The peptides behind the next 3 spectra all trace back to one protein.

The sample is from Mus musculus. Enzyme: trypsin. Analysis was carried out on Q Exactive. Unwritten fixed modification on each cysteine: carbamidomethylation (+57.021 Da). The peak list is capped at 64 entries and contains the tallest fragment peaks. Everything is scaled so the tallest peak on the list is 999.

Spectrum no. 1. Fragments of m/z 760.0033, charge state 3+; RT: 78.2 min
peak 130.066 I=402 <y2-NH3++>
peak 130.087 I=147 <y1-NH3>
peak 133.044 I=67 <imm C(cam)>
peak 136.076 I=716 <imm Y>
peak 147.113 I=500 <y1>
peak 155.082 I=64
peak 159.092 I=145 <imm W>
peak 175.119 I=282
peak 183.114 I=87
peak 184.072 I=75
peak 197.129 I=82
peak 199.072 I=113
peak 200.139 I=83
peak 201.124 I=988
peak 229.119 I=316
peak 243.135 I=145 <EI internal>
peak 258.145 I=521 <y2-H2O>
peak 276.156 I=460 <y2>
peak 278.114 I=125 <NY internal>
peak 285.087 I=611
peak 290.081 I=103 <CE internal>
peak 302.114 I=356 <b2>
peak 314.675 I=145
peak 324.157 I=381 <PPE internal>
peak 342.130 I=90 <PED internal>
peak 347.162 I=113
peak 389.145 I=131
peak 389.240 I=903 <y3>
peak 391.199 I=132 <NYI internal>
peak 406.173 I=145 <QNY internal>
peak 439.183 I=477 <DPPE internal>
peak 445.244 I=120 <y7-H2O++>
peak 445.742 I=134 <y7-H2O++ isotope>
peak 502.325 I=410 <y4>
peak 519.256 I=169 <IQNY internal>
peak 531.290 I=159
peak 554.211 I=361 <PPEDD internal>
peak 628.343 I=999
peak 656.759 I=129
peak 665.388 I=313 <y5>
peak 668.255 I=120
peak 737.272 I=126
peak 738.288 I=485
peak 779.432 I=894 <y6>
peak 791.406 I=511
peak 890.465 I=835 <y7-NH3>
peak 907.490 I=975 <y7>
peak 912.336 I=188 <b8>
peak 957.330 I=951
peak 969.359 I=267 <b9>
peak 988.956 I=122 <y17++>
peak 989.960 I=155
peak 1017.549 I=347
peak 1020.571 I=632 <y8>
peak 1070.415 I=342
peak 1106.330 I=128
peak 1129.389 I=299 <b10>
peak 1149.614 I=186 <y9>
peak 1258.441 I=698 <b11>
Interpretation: WDPPEDDGGCEIQNYILEK
Confidence in the match: confident, 99%
Next best: -

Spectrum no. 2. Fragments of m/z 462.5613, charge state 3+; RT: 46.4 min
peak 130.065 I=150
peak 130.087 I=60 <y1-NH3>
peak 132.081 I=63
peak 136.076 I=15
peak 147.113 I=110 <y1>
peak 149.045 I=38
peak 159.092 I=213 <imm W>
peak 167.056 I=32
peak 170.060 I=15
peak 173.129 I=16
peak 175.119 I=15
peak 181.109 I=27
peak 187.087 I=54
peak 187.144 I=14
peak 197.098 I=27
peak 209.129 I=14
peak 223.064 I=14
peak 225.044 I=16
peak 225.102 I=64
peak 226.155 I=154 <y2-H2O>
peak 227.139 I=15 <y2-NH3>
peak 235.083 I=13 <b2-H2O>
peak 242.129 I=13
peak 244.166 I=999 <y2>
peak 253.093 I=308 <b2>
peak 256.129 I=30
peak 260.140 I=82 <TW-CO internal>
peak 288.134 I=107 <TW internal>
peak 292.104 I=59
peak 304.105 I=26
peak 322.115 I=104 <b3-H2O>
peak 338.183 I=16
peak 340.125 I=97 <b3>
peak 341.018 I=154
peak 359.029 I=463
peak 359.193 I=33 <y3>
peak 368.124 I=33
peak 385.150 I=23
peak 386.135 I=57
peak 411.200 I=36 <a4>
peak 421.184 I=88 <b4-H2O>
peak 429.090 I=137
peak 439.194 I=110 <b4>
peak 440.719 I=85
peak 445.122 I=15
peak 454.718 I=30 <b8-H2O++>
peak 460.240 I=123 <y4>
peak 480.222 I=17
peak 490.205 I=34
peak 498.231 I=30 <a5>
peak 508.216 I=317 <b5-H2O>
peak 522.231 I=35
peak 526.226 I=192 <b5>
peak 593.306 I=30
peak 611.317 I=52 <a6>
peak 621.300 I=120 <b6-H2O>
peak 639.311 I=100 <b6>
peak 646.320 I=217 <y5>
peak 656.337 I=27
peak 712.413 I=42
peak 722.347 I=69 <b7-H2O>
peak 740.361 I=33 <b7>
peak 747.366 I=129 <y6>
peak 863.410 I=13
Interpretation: HDSVSLTWTDPK
Confidence in the match: confident, 99%
Next best: -

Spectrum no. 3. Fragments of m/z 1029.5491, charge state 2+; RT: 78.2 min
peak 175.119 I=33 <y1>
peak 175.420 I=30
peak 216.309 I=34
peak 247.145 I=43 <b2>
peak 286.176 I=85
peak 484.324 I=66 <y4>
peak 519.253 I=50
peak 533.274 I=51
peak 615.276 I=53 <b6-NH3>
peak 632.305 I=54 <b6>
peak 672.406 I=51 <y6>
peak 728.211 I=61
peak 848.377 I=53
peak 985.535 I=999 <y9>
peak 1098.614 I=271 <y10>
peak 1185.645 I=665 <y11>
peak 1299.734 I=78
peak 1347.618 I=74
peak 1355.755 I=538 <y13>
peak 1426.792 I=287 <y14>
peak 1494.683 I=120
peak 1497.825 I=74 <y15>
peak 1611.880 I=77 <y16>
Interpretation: VFAENAAGLSLPSETSPLVR
Confidence in the match: confident, 99%
Next best: -
Likely interfering peptide: TLAYLFSGAAAAAEAESGGGGGK, 2+, precursor 1028.51. Ions: 286.176 b3, 519.253 y7, 848.377 y10, 1347.618 y17, 1494.683 y18

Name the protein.
Titin (Ttn, A2ASS6).